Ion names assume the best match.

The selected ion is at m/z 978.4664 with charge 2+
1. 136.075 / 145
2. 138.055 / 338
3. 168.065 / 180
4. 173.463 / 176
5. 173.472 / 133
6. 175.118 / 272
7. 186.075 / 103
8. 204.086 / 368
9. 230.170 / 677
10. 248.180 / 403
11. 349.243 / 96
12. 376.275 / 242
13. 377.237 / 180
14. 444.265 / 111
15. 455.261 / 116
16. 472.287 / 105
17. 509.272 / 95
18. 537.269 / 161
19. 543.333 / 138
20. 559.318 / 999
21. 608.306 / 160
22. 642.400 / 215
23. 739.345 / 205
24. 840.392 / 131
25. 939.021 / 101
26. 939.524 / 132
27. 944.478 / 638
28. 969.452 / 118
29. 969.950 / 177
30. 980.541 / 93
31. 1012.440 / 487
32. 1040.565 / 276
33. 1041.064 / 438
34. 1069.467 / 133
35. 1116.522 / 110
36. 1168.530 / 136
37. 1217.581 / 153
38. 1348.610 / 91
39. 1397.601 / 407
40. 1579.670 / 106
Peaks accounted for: 175.118 -> y1 +R, 472.287 -> y4 +PSL, 559.318 -> y5 +S, 944.478 -> y9, 1116.522 -> y11 +GD, 1217.581 -> y12 +T, 1348.610 -> y13 +M, 1579.670 -> y15 +C(cam)A, 377.237 -> b1 +(tmt)-F, 537.269 -> b2 +C(cam), 608.306 -> b3 +A, 739.345 -> b4 +M, 840.392 -> b5 +T, 1012.440 -> b7 +GD, 1069.467 -> b8 +G, 1168.530 -> b9 +V, 1397.601 -> b11 +ND, 455.261 -> y4-NH3, 349.243 -> a1, 509.272 -> a2, 969.452 -> parent-H2O(2+), 969.950 -> parent-NH3(2+), 230.170 -> intact tag
Top hit: (tmt)-FC(cam)AMTGDGVNDSPSLR
Certainty: probable, 90%
Mods: a TMT 6/10/11-plex tag on the N-terminus and carbamidomethylation on C2 | Chemical formula: C78[13C]4H131N22[15N]O28S2 | Error: +5.2 ppm | Cleavages seen: 11 of 15 | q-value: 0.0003 | Protein: P-type Na(+) transporter (CTHT_0049790, G0SBC9) | Species: Chaetomium thermophilum | Measured neutral mass: 1954.918 Da | Stretches of unproven order: G6-D7, N10-D11, P13-L15

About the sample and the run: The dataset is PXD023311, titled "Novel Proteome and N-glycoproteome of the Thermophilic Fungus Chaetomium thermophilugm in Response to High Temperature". The analysed material came from Thermochaetoides thermophila. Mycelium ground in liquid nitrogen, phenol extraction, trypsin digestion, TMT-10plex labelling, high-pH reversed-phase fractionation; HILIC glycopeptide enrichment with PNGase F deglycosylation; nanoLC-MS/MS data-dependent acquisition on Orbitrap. The digestion used trypsin. Setup: Q Exactive Plus, HCD.